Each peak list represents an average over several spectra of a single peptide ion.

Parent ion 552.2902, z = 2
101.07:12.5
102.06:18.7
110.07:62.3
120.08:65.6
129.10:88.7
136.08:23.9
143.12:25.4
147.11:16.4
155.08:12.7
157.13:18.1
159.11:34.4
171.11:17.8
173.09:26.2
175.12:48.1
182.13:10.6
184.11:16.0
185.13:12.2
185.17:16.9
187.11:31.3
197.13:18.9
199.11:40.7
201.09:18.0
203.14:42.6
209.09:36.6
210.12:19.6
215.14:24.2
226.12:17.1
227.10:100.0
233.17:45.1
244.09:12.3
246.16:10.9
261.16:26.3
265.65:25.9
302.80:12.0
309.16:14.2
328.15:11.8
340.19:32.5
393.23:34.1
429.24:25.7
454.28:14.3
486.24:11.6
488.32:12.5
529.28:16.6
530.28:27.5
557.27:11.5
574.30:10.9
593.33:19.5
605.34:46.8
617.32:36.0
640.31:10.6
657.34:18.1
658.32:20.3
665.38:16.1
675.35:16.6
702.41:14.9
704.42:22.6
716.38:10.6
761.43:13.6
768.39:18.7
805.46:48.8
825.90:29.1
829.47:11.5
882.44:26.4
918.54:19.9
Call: LFAGNATPELA (confidence 0.90)
PTMs: none; Formula: C50H78N12O16; Calculated monoisotopic mass: 1102.5659 Da; Explained intensity: 22%; Bond coverage: 4 of 10; Order not shown by the fragments: L1-F2, A3-A6, P8-E9, L10-A11
Interpreted peaks:
imm. E	102.06
imm. F	120.08
y_2-H2O	185.13
y_2	203.14
a_2	233.17
b_2	261.16
y_4	429.24
b_5-NH3	486.24
y_5	530.28
b_6-NH3	557.27
b_6	574.30
b_7-H2O	657.34
b_7-NH3	658.32
b_7	675.35

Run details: The biological source of the sample is Escherichia coli. Fragmentation: HCD.